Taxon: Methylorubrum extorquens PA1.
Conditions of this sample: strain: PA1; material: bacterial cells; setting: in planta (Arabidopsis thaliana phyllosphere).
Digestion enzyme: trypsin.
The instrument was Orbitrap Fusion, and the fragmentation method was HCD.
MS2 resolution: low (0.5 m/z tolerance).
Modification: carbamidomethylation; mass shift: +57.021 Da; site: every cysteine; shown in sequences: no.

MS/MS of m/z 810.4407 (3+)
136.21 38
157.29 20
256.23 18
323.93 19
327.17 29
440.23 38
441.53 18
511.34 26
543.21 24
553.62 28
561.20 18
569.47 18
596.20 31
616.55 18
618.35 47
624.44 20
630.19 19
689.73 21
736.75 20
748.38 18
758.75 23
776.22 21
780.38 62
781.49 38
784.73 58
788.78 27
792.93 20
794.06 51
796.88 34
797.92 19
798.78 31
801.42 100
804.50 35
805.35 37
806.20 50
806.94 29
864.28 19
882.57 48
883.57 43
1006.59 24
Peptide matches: {"ALAALLAGQIEPTAGAVTYGGTDLR": 0.90}
Modifications: none; Formula: C107H177N29O35; Precursor error: +1.7 ppm; Share of listed intensity explained: 32%; Backbone bonds with an ion: 8 of 24; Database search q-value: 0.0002; Protein's organism: Methylorubrum extorquens; Order not shown by the fragments: A1-A3, G8-V17, T18-Y19, G21-R25
Fragment matches: 561.20 (y5), 618.35 (y6), 882.57 (y8), 256.23 (b3), 327.17 (b4), 440.23 (b5), 553.62 (b6), 624.44 (b7), 543.21 (y5-H2O), 616.55 (b13-H2O^2+), 157.29 (a2 or y1-H2O), 689.73 (b15^2+ or y14^2+), 804.50 (precursor-H2O^3+), 136.21 (Y immonium)